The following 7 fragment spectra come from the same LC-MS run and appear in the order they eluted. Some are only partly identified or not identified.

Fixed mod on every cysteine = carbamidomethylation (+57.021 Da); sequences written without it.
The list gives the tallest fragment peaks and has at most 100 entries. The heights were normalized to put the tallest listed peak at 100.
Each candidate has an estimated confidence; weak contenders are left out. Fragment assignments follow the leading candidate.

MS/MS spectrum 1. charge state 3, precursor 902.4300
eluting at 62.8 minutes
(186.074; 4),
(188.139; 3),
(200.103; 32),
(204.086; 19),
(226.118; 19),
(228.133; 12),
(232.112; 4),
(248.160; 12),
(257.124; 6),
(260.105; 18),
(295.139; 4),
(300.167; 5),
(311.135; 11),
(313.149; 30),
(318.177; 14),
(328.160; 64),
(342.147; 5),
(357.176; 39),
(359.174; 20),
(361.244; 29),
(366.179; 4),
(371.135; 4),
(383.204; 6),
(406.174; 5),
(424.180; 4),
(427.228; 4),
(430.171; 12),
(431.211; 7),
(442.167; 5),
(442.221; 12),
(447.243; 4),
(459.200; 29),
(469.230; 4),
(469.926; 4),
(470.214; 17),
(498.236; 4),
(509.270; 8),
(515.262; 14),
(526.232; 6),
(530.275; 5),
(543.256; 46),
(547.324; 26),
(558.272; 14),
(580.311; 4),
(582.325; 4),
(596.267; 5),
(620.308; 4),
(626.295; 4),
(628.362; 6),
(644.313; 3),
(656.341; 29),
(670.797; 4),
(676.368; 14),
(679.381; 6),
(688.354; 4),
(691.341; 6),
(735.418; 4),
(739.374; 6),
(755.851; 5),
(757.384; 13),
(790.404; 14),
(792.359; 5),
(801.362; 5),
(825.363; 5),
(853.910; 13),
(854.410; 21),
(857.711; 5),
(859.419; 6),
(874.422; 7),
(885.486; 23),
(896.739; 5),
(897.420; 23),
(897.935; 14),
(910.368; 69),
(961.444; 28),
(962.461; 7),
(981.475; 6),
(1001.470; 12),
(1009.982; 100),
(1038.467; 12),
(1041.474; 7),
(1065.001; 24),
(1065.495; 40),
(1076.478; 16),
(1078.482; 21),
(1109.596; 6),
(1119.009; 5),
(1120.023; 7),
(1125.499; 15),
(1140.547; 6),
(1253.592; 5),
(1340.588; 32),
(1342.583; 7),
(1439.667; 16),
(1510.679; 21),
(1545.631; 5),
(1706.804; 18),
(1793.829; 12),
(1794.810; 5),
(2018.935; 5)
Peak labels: b2 200.103, int. QP 226.118, int. VQ 228.133, int. QM-CO 232.112, int. QQ 257.124, int. QM 260.105, int. PQS-H2O 295.139, a3 300.167, b3-NH3 311.135, int. PQS 313.149, y3 318.177, b3 328.160, int. QMV 359.174, b4 459.200, int. PQSPV 509.270, a5 530.275, b5 558.272, int. PQSPVA 580.311, int. PVAVSQ 582.325, y5 596.267, y12(2+) 670.797, y14(2+) 755.851, y16(2+) 853.910, y16(2+) iso1 854.410, y17(2+) 897.420, y8 910.368, y18(2+) 961.444, y19-NH3(2+) 1001.470, y19(2+) 1009.982, y9 1038.467, y20-H2O(2+) 1065.001, y20-NH3(2+) 1065.495, y10 1125.499, y12 1340.588, y13 1439.667, y14 1510.679, y16 1706.804, y17 1793.829, y19 2018.935
What it could be:
1. AQQMVQPQSPVAVSQSKPGCYDNGK at M+1, 65%
2. AQQMVQ[Deamidated]PQSPVAVSQSKPGCYDNGK, 25%
Either deamidation, or the instrument picked a heavier isotope.

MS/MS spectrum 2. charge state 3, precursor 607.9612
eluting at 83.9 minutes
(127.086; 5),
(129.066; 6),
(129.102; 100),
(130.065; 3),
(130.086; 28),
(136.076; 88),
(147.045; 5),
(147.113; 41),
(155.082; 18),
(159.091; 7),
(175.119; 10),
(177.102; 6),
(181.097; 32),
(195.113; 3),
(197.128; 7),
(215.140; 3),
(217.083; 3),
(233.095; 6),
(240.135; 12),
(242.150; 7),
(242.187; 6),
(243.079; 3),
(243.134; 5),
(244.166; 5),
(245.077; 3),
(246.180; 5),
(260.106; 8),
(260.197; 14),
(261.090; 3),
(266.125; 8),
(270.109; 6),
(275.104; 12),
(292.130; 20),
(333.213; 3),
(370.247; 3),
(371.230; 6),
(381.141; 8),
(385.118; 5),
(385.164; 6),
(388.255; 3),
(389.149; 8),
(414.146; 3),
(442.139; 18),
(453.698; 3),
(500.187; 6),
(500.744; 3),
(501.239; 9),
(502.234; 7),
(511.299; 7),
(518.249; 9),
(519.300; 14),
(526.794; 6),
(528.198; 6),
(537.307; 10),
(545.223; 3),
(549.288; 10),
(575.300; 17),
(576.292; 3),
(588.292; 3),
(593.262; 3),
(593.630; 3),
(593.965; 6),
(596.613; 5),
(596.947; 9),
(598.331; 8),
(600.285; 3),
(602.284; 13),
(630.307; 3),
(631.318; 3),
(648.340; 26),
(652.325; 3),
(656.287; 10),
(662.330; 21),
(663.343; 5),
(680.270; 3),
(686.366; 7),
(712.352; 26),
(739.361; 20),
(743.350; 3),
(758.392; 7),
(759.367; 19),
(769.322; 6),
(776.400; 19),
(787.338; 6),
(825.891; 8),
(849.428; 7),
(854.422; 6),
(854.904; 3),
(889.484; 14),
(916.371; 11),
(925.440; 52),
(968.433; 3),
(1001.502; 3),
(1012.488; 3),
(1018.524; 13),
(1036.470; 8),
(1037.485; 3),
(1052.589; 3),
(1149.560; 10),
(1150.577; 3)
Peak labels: y1-H2O 129.102, y1-NH3 130.086, y1 147.113, y2-H2O 242.187, y2 260.197, b2-NH3 270.109, y3-H2O 370.247, y3-NH3 371.230, y3 388.255, int. QEM 389.149, int. MELQ 502.234, y4 519.300, b4-NH3 528.198, b4 545.223, precursor-NH3(3+) 602.284, y5-NH3 631.318, y5 648.340, b5-NH3 656.287, y6-H2O 758.392, y6-NH3 759.367, y6 776.400, b6-NH3 787.338, y13(2+) 825.891, y7 889.484, b7-NH3 916.371, y8-NH3 1001.502, y8 1018.524, y9 1149.560
What it could be:
1. [Carbamyl]-KDEEKMELQEMQLK, 50%
2. [Carbamyl]-KDEEKMEIQEMQLK, 50%
Leucine and isoleucine cannot be told apart here.

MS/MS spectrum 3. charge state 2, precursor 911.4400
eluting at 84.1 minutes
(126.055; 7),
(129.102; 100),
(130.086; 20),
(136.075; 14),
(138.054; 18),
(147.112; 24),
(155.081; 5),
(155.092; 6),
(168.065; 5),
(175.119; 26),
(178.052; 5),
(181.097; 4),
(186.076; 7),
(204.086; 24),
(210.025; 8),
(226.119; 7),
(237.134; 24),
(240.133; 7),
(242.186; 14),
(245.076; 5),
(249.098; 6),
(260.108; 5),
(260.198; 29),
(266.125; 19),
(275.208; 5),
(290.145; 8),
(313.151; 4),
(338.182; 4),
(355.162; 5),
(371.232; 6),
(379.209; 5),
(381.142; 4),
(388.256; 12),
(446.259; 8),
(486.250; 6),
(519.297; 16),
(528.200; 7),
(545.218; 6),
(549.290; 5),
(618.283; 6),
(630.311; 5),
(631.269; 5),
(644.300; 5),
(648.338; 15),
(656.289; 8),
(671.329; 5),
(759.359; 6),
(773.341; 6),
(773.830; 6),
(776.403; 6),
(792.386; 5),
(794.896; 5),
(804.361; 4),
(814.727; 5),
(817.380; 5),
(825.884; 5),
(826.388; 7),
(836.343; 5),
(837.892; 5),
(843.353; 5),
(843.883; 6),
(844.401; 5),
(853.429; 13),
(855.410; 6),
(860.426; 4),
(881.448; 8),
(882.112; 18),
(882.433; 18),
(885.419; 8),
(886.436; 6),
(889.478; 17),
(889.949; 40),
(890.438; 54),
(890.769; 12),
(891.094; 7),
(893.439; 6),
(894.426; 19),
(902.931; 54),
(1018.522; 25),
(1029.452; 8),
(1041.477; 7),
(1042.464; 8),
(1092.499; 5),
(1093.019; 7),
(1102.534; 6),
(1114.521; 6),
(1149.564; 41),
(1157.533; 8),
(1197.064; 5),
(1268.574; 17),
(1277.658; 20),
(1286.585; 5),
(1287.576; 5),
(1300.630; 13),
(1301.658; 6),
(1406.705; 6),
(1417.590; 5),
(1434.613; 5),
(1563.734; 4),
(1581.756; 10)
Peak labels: y1-H2O 129.102, y1-NH3 130.086, y1 147.112, y2-H2O 242.186, y2 260.198, y3-NH3 371.232, y3 388.256, y4 519.297, b4-NH3 528.200, b4 545.218, y5 648.338, b5-NH3 656.289, y6-NH3 759.359, b12-NH3(2+) 773.341, y6 776.403, b6 804.361, y13-NH3(2+) 817.380, y13(2+) 825.884, y13(2+) iso1 826.388, y7 889.478, precursor-NH3(2+) 902.931, y8 1018.522, b8-NH3 1029.452, y9 1149.564, b9-NH3 1157.533, y10 1277.658, y11 1406.705, b11-NH3 1417.590, b11 1434.613
What it could be:
1. [Carbamyl]-KDEEKMEIQEMQLK, 50%
2. [Carbamyl]-KDEEKMELQEMQLK, 50%
Leucine and isoleucine cannot be told apart here.

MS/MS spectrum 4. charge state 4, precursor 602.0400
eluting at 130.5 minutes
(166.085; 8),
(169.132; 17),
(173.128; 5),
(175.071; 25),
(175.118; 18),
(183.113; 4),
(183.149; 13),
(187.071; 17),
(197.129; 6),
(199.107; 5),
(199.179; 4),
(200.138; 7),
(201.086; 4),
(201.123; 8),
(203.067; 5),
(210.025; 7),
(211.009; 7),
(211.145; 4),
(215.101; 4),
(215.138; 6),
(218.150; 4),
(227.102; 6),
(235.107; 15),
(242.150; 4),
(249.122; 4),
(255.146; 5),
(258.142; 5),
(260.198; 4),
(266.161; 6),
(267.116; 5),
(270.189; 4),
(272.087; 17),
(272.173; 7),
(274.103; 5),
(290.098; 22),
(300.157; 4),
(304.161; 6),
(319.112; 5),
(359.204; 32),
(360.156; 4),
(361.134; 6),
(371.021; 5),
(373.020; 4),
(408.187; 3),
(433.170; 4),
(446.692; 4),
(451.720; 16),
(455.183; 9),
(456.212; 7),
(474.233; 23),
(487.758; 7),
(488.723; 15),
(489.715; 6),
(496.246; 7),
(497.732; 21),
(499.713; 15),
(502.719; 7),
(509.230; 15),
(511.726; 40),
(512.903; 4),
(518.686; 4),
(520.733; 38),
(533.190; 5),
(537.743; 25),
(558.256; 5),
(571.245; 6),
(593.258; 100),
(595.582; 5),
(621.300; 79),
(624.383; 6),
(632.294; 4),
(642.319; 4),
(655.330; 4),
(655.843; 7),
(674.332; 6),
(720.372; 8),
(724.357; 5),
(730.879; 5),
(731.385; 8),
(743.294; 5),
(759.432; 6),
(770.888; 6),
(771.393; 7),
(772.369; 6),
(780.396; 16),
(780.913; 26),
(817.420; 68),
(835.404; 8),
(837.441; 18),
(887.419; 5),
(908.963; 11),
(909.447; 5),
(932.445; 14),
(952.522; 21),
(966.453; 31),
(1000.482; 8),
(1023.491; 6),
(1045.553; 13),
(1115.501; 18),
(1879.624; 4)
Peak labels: b2 175.071, y1 175.118, y2-NH3 255.146, b3-H2O 272.087, y2 272.173, int. SDA 274.103, b3 290.098, int. DAL 300.157, y3 359.204, b4 361.134, b5-H2O 456.212, y4 474.233, y5 621.300, y11(2+) 655.843, y6 720.372, y13(2+) 770.888, y13(2+) iso1 771.393, y7 817.420, y14(2+) 835.404, y8 932.445, b17(2+) 966.453
What it could be:
1. SSDALDFETEHKLDPVFDSPR, 99%
PTMs: none
Elemental formula: C105H157N27O38
Bonds covered: 14 of 20
Residues the ladder does not order: L5-F7, T9-E10, H11-L13

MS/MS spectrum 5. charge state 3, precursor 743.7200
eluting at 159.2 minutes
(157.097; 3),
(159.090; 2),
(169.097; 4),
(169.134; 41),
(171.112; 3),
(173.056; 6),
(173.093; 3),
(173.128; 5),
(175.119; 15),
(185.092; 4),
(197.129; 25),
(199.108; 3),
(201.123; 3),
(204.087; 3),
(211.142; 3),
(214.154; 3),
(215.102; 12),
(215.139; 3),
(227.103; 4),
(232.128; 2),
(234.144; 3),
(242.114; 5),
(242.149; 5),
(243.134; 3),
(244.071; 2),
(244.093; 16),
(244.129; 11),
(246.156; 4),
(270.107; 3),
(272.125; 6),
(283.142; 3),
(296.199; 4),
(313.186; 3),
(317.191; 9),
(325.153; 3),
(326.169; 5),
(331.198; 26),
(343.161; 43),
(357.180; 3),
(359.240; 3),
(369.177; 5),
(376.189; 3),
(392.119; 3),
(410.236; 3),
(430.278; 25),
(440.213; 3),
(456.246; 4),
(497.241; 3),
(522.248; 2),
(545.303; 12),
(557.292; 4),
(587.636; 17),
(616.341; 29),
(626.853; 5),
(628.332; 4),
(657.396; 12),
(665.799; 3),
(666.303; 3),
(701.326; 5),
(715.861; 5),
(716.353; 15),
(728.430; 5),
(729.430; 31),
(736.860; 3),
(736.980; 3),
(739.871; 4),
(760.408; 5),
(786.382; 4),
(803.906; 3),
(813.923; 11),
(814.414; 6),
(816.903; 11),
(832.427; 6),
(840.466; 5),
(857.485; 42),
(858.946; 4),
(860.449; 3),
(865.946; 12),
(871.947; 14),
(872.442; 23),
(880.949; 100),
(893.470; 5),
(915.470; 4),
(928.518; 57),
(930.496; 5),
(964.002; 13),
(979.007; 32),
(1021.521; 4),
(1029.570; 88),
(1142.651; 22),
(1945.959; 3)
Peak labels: y1 175.119, y2 246.156, b3-NH3 296.199, int. AQL 313.186, y3 317.191, y4 430.278, y9-NH3(2+) 456.246, y5 545.303, y6 616.341, y7 729.430, y8-NH3 840.466, y8 857.485, y9 928.518, y10 1029.570, y11 1142.651
What it could be:
1. LAKCDRVDQ[Deamidated]LTAQLADLAAR, 45%
2. LAKCDRVDQLTAQLADLAAR at M+1, 45%
Either deamidation, or the instrument picked a heavier isotope.

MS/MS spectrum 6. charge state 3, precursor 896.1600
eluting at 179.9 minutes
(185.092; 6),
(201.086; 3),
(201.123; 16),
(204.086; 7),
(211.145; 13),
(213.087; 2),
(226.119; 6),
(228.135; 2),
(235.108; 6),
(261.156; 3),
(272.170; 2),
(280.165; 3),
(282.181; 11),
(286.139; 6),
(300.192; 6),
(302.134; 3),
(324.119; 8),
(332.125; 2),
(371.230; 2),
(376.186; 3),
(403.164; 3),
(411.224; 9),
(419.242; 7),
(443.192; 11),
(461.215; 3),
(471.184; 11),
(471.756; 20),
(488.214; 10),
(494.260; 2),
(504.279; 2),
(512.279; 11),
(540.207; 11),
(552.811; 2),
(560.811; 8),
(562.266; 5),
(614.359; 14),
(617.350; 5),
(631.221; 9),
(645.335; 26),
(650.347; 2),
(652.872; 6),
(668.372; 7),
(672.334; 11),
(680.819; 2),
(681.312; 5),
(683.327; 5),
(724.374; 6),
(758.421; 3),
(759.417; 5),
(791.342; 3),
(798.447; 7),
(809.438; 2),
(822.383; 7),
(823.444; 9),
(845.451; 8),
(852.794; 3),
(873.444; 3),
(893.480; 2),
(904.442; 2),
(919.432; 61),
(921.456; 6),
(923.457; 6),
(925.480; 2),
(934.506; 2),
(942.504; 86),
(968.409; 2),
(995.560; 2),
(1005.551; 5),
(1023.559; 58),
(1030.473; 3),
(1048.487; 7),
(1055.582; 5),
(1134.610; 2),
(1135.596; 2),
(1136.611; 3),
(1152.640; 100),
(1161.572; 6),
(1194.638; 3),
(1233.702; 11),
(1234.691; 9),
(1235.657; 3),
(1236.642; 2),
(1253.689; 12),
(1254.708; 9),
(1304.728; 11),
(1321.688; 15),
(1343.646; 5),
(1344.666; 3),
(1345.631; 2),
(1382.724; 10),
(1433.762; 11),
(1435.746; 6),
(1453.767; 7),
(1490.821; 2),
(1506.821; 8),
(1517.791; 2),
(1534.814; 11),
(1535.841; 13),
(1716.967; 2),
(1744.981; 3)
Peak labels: int. PS 185.092, int. AE 201.086, b2 201.123, int. PL 211.145, int. PQ 226.119, y2 272.170, b3-H2O 282.181, b3 300.192, int. AET 302.134, b4 371.230, int. PLAE 411.224, y3 419.242, y8(2+) 471.756, b10(2+) 512.279, b11(2+) 560.811, b6 614.359, b12(2+) 617.350, y5 645.335, b13(2+) 652.872, y6 758.421, b8 798.447, y15-H2O(2+) 823.444, y7 845.451, y8-NH3 925.480, y8 942.504, a10 995.560, b10-H2O 1005.551, b10 1023.559, y9 1055.582, b22(2+) 1134.610, y10 1152.640, b12 1233.702, y11 1253.689, b13 1304.728, y12 1382.724, b14 1433.762, y13-H2O 1435.746, y13 1453.767, a15 1506.821, b15-NH3 1517.791, b15 1534.814, a17 1716.967, b17 1744.981
What it could be:
1. SLVASRPSPQPLAETPIPSLPEFPR, 99%
PTMs: none
Elemental formula: C122H196N32O36
Bonds covered: 18 of 24
Residues the ladder does not order: S1-L2, S5-R6, P7-S8, P9-Q10, P21-E22, P24-R25

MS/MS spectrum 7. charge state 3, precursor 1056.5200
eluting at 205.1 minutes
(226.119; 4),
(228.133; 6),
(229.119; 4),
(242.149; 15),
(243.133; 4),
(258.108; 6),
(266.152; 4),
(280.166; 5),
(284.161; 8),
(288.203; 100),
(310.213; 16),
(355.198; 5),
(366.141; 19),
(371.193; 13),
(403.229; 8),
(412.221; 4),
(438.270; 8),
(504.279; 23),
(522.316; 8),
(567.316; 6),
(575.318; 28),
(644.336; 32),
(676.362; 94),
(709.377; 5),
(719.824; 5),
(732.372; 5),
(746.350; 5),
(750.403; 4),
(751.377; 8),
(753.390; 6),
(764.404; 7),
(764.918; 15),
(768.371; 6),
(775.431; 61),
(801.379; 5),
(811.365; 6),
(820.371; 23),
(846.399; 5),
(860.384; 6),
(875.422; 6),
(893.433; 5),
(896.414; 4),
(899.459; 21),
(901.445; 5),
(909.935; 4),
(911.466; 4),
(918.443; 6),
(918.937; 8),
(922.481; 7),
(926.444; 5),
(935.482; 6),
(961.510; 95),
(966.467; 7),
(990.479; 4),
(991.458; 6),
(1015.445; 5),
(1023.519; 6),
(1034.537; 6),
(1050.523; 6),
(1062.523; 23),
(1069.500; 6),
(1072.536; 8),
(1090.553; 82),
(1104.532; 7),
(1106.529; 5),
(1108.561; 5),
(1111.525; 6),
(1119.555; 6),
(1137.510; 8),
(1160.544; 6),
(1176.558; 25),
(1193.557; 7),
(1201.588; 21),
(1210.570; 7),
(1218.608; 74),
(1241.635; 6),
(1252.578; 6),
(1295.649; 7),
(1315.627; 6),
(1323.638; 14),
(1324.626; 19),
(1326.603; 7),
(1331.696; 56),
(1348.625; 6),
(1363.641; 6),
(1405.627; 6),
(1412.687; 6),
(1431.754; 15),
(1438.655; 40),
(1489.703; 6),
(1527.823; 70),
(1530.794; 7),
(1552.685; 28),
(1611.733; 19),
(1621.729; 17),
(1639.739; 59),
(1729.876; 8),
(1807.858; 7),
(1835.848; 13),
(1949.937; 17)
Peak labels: int. DI 229.119, int. LQ 242.149, int. LE 243.133, int. QE 258.108, b3-H2O 284.161, y2 288.203, int. PVL 310.213, b7(2+) 371.193, y3 403.229, int. PVLQ 438.270, y4 504.279, int. PVLQE 567.316, y5 575.318, b6 644.336, y6 676.362, b13(2+) 719.824, int. PVLQEW 753.390, y13(2+) 764.404, y7 775.431, b15-H2O(2+) 811.365, b15(2+) 820.371, b16-NH3(2+) 860.384, b9 899.459, b17(2+) 918.443, b17(2+) iso1 918.937, y8 961.510, b18-NH3(2+) 966.467, precursor-NH3(3+) 1050.523, b10 1062.523, y9-H2O 1072.536, y9 1090.553, b11 1176.558, y10-NH3 1201.588, y10 1218.608, b12 1323.638, y11 1331.696, b13 1438.655, y13 1527.823, b14 1552.685, a15 1611.733, b15-H2O 1621.729, b15 1639.739, a17 1807.858, b17 1835.848
What it could be:
1. STLEGRPSAYNFDNSPVLQEWVTATDIR at M+1, 90%
PTMs: none
Elemental formula: C139H212N38O47
Bonds covered: 19 of 27
Residues the ladder does not order: S1-R6, S8-A9, P16-V17, I27-R28

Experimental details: The specimen is from Homo sapiens. Extracellular matrix remodelling in varicose saphenous veins was compared with normal saphenous veins using proteomics. ECM proteins were sequentially extracted with NaCl and guanidine hydrochloride from tissue of six patients per group. Recorded for this sample: material: saphenous vein tissue; clinical group: normal saphenous vein; extract: 4 M guanidine hydrochloride extract. Fragmentation = HCD.